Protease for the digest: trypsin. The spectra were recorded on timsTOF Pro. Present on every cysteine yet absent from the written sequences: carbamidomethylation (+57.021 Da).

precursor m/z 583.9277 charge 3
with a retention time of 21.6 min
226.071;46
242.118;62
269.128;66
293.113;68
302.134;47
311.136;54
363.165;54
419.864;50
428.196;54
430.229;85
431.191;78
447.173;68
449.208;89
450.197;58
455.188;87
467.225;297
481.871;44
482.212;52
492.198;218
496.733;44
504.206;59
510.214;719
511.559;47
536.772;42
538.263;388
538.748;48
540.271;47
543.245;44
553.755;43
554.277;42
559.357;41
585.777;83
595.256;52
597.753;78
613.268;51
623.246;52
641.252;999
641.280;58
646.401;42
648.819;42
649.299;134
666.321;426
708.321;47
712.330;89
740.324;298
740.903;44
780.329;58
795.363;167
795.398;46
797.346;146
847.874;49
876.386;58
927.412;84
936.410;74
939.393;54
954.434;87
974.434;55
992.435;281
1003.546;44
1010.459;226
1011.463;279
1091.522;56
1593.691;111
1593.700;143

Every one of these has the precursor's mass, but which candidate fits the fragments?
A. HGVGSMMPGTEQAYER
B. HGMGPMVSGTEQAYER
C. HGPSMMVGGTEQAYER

The answer is HGPSMMVGGTEQAYER, option C. Counting the matched b and y ions gives 5 for A, 5 for B and 9 for C.

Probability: 99%
Explained peaks:
| m/z | ion |
|---|---|
| 467.225 | y3 |
| 538.263 | y4 |
| 666.321 | y5 |
| 795.363 | y6 |
| 1010.459 | y9 |
| 510.214 | b5 |
| 641.252 | b6 |
| 740.324 | b7 |
| 797.346 | b8 |
| 450.197 | y3-NH3 |
| 649.299 | y5-NH3 |
| 936.410 | y8-NH3 |
| 992.435 | y9-H2O |
| 1091.522 | y10-H2O |
| 492.198 | b5-H2O |
| 623.246 | b6-H2O |
| 597.753 | b12-H2O++ |
| 712.330 | a7 |
| 293.113 | int. YE |
| 363.165 | int. QAY |
| 447.173 | int. PSMM |
| 1011.463 | y9 13C |